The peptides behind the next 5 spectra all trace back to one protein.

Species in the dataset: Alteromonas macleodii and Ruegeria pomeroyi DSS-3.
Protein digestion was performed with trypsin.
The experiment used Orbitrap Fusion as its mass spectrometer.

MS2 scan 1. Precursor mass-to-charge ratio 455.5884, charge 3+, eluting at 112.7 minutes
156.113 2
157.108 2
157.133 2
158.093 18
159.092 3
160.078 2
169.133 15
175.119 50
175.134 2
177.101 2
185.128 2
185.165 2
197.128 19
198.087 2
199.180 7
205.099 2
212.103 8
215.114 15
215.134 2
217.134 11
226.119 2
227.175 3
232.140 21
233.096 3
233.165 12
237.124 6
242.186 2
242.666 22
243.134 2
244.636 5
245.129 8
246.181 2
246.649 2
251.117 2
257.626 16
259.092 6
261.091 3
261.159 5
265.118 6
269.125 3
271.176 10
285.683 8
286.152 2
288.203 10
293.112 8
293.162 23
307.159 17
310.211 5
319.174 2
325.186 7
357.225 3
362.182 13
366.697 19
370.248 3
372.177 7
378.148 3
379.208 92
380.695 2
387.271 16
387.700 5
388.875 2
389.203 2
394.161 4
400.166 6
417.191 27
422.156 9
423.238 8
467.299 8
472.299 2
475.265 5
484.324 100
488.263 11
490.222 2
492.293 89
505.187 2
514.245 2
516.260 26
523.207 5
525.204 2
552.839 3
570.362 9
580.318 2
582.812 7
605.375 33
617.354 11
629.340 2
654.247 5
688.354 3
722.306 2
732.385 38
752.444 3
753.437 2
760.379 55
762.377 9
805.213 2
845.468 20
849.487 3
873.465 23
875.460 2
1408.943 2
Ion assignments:
157.11: y1-H2O
158.09: y1-NH3
169.13: int VP-CO
175.12: y1
177.10: int FG-CO
197.13: int VP
199.18: int LL-CO
205.10: int FG
215.11: y2-NH3
217.13: int PF-CO
227.18: int LL
232.14: y2
233.10: a2
233.17: int FL-CO
245.13: int PF
246.65: y4^2+
261.09: b2
261.16: int FL
286.15: int ER
307.16: b5^2+
362.18: y3-NH3
372.18: b6-NH3^2+
379.21: y3
380.70: b6^2+
400.17: b3-NH3
417.19: b3
475.27: y4-NH3
488.26: a4
492.29: y4
516.26: b4
552.84: y9^2+
605.38: y5
617.35: y10^2+
732.39: a6
752.44: y6
760.38: b6
845.47: a7
873.47: b7
Best candidate: MERVPFLLFGR [99%]

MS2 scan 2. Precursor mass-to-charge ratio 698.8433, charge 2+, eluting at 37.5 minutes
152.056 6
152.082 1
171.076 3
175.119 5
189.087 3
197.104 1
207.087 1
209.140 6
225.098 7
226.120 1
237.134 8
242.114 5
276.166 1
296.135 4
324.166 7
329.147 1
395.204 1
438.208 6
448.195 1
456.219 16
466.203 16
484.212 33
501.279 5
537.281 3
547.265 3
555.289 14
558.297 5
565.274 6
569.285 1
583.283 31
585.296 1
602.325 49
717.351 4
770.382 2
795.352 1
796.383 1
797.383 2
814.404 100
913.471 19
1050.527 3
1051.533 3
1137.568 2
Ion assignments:
171.08: b2-H2O
175.12: y1
189.09: b2
197.10: int SH-CO
207.09: int SH-H2O
209.14: int HV-CO
225.10: int SH
226.12: int PQ
237.13: int HV
242.11: b3-H2O
276.17: y2
296.14: int ASH
324.17: int SHV
329.15: b4-H2O
395.20: int ASHV
456.22: a5
466.20: b5-H2O
484.21: b5
501.28: y4
555.29: a6
565.27: b6-H2O
569.29: y10^2+
583.28: b6
585.30: y5-NH3
602.33: y5
717.35: y6
795.35: b8
796.38: y7-H2O
797.38: y7-NH3
814.40: y7
913.47: y8
1050.53: y9
1051.53: y9 M+1
1137.57: y10
Best candidate: STASHVPDTPQTR [99%]

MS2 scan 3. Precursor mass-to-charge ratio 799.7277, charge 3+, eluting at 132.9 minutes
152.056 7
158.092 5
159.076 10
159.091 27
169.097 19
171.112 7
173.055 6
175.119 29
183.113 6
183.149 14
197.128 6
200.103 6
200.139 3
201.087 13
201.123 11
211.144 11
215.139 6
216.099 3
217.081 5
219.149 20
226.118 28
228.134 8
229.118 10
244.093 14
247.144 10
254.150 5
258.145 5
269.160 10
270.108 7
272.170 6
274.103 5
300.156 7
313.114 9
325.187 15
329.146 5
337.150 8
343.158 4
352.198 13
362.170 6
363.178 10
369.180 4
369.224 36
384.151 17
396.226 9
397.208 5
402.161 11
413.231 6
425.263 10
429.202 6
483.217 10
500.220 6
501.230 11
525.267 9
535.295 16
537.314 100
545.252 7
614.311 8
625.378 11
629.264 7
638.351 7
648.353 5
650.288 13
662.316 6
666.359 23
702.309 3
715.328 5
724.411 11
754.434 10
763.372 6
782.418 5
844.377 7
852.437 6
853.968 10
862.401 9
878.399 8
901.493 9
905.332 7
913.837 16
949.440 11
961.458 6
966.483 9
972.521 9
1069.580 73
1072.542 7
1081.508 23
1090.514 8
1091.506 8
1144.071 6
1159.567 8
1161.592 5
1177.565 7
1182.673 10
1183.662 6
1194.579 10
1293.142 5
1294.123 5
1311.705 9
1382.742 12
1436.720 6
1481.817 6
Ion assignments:
158.09: y1-NH3
159.09: immonium W
175.12: y1
219.15: a2
247.14: b2
269.16: y5^2+
272.17: y2
300.16: int EAV
329.15: int AQE
352.20: y3-NH3
362.17: b3
369.22: y3
537.31: y5
648.35: y6-H2O
662.32: b6
666.36: y6
844.38: b8-H2O
852.44: y7
862.40: b8
949.44: y8-NH3
961.46: b9
966.48: y8
1081.51: y9
1090.51: b10
1177.57: y10-NH3
1194.58: y10
1436.72: y12
Best candidate: FVDTAQEAVEIIDNWEPAPPR [99%]

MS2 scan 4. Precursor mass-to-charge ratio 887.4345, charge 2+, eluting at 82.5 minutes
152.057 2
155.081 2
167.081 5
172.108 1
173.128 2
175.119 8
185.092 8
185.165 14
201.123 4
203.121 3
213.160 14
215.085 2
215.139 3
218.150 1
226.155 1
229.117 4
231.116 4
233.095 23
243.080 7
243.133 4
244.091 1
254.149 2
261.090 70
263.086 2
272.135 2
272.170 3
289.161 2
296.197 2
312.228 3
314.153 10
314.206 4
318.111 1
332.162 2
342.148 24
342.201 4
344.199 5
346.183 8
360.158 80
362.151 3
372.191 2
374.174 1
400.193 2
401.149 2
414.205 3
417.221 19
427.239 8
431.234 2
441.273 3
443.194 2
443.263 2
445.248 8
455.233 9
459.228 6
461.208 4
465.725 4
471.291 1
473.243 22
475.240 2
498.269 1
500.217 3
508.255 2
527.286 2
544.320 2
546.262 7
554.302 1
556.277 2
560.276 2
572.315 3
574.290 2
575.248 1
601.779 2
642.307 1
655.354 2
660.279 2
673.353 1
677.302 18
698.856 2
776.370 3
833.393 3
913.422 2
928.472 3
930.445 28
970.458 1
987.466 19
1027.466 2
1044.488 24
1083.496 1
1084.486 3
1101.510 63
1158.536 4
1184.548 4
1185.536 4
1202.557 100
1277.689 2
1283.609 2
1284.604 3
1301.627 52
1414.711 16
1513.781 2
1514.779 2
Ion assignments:
155.08: int GP
173.13: int VT-CO
175.12: y1
185.17: int VI-CO
201.12: int VT
203.12: int MV-CO
213.16: int VI
231.12: int MV
233.10: a2
243.08: b2-H2O
254.15: int PGV
261.09: b2
272.14: y2-NH3
289.16: y2
296.20: int IVT-H2O
312.23: int VIV
314.21: int IVT
332.16: a3
342.15: b3-H2O
344.20: int MVI
346.18: y3
360.16: b3
400.19: y4-NH3
417.22: y4
445.25: a4
455.23: b4-H2O
465.73: y9^2+
473.24: b4
544.32: a5
546.26: y5
554.30: b5-H2O
572.32: b5
601.78: y13^2+
642.31: y14-H2O^2+
660.28: y6-NH3
673.35: b6
677.30: y6
698.86: y15-H2O^2+
776.37: y7
833.39: y8
913.42: y9-NH3
930.45: y9
987.47: y10
1027.47: y11-NH3
1044.49: y11
1083.50: y12-H2O
1084.49: y12-NH3
1101.51: y12
1184.55: y13-H2O
1185.54: y13-NH3
1202.56: y13
1283.61: y14-H2O
1284.60: y14-NH3
1301.63: y14
1414.71: y15
1513.78: y16
1514.78: y16 M+1
Best candidate: EMVIVTGGGPGVMEAGNR [99%]

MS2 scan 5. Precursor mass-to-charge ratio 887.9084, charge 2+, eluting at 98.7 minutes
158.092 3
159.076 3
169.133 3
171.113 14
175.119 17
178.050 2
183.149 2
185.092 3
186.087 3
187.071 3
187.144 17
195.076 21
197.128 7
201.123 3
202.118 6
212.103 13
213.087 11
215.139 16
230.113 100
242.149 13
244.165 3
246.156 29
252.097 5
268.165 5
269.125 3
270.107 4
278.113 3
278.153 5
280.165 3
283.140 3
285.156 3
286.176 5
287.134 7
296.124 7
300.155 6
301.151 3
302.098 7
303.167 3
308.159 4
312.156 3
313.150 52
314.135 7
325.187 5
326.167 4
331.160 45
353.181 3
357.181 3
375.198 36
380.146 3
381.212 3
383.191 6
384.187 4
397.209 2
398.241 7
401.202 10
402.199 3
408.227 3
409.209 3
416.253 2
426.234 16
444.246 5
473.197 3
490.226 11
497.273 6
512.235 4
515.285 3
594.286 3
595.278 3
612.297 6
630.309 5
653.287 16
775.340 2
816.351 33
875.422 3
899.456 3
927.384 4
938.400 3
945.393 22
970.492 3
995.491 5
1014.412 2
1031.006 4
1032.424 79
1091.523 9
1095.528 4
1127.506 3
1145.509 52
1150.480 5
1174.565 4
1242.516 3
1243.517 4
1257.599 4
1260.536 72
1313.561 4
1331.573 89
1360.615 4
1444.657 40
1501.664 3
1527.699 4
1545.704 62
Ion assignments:
158.09: y1-NH3
159.08: int AD-CO
175.12: y1
187.07: int AD
187.14: int TL-CO
197.13: int TL-H2O
201.12: int LS
202.12: a2
212.10: b2-H2O
213.09: b2-NH3
215.14: int TL
230.11: b2
246.16: y2
268.17: int TLA-H2O
286.18: int TLA
300.16: int LAD
303.17: a3
313.15: b3-H2O
314.14: b3-NH3
331.16: b3
375.20: y3
380.15: int SEY
401.20: int TLAD
416.25: a4
426.23: b4-H2O
444.25: b4
473.20: y7^2+
490.23: y4
497.27: b5-H2O
515.29: b5
612.30: b6-H2O
630.31: b6
653.29: y5
816.35: y6
927.38: y7-H2O
945.39: y7
1014.41: y8-H2O
1032.42: y8
1127.51: y9-H2O
1145.51: y9
1242.52: y10-H2O
1243.52: y10-NH3
1260.54: y10
1313.56: y11-H2O
1331.57: y11
1444.66: y12
1527.70: y13-H2O
1545.70: y13
Best candidate: TQTLADLSEYYDEAR [99%]

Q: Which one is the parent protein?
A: AMP nucleosidase (SPO3342, Q5LN70, Ruegeria pomeroyi).

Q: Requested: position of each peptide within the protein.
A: STASHVPDTPQTR (28-40), TQTLADLSEYYDEAR (103-117), EMVIVTGGGPGVMEAGNR (134-151), MERVPFLLFGR (227-237), FVDTAQEAVEIIDNWEPAPPR (265-285).

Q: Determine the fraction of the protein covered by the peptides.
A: Coverage by residue: 78 of 291 (27%).